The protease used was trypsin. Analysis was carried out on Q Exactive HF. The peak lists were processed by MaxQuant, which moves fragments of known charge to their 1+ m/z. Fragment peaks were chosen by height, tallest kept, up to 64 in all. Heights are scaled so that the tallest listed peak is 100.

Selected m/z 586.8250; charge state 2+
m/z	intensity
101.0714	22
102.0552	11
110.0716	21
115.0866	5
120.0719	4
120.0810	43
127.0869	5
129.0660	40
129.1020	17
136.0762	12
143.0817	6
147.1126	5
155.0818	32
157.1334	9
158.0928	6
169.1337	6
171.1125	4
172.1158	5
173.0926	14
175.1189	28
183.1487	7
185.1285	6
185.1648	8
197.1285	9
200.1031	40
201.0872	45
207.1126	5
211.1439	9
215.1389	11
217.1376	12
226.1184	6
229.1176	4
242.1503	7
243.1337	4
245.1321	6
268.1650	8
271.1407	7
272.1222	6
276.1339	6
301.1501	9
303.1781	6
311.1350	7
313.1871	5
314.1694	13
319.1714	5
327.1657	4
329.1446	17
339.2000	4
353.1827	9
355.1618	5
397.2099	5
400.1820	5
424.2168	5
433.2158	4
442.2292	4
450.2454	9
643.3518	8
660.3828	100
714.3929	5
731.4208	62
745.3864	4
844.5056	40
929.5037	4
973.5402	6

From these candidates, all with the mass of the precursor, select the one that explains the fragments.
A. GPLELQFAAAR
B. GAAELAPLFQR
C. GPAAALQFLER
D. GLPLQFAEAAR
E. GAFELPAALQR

B, namely GAAELAPLFQR. Matched b and y ions per candidate: 4 for A, 11 for B, 3 for C, 3 for D and 4 for E.

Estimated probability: 0.99
Peak identities: a2 (101.07); immonium E (102.06); internal AA-CO (115.09); immonium F (120.08); b2 (129.07); internal AA (143.08); internal LA-CO (157.13); y1-NH3 (158.09); internal AE-CO (173.09); y1 (175.12); internal PL-CO (183.15); internal LA (185.13); b3 (200.10); internal AE (201.09); internal PL (211.14); internal EL-CO (215.14); internal EL (243.13); internal AAE (272.12); internal FQ (276.13); a4 (301.15); y2 (303.18); b4-H2O (311.14); internal AEL (314.17); b4 (329.14); b5-H2O (424.22); y3-NH3 (433.22); b5 (442.23); y3 (450.25); y5-NH3 (643.35); y5 (660.38); y6-NH3 (714.39); y6 (731.42); y7 (844.51); y8 (973.54)